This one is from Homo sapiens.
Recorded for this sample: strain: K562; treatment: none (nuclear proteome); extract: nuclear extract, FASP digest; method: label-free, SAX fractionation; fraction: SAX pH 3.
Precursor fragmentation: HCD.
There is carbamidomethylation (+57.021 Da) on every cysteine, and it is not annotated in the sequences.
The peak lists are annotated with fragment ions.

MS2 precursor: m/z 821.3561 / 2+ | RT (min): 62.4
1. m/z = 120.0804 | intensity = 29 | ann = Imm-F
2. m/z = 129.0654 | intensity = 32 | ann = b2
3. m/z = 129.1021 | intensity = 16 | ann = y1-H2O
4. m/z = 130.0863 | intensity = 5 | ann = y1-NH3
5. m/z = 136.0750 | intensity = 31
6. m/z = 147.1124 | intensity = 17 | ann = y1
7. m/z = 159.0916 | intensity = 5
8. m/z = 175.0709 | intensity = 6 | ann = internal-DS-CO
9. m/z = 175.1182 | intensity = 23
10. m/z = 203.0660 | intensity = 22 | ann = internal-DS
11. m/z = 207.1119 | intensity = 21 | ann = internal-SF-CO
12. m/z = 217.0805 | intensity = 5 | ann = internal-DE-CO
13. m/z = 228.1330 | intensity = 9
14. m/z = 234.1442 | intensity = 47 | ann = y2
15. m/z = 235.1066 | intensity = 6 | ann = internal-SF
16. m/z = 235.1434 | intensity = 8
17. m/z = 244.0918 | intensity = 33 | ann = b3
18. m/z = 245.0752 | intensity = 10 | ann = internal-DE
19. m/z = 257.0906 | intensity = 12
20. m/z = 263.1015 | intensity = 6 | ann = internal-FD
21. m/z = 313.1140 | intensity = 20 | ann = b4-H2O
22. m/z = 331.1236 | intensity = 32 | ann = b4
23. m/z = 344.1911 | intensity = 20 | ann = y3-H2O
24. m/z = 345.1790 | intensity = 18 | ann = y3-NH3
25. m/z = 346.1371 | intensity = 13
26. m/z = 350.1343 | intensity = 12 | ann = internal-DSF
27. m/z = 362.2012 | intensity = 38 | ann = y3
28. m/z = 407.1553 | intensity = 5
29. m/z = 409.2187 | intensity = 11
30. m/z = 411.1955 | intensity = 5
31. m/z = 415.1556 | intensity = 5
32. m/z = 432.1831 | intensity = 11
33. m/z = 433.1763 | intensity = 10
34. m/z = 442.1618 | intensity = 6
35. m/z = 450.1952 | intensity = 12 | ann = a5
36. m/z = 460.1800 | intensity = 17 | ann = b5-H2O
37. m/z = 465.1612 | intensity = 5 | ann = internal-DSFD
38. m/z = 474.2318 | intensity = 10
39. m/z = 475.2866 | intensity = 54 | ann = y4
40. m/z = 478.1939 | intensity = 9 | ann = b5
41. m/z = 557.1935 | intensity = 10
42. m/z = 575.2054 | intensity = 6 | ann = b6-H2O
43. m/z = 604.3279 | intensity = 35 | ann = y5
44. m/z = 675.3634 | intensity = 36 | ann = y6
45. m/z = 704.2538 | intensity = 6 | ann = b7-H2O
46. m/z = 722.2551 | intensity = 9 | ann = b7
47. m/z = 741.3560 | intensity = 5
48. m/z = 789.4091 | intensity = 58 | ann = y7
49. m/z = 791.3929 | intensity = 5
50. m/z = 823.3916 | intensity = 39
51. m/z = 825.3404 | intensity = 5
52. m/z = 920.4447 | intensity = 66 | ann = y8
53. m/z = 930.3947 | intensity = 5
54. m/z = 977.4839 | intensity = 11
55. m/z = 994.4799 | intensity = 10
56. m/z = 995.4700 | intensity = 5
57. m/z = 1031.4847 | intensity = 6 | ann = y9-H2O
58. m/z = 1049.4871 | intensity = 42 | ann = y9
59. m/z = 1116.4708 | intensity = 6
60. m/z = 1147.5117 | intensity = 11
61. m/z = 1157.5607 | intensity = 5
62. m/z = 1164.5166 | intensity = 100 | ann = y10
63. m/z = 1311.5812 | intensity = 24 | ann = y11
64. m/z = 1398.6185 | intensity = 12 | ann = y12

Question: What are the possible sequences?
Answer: GADSFDEMNAELQSK
Assignment confidence: 0.99

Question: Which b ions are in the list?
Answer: b2, b3, b4, b5 and b7.

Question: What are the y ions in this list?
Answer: y1, y2, y3, y4, y5, y6, y7, y8, y9, y10, y11 and y12.

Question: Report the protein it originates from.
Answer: Kinetochore protein NDC80 homolog (NDC80, O14777), residues 239 to 253.

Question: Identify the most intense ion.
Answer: mz=1164.5166; ion=y10; description=the last 10 residues (DEMNAELQSK), charge 1+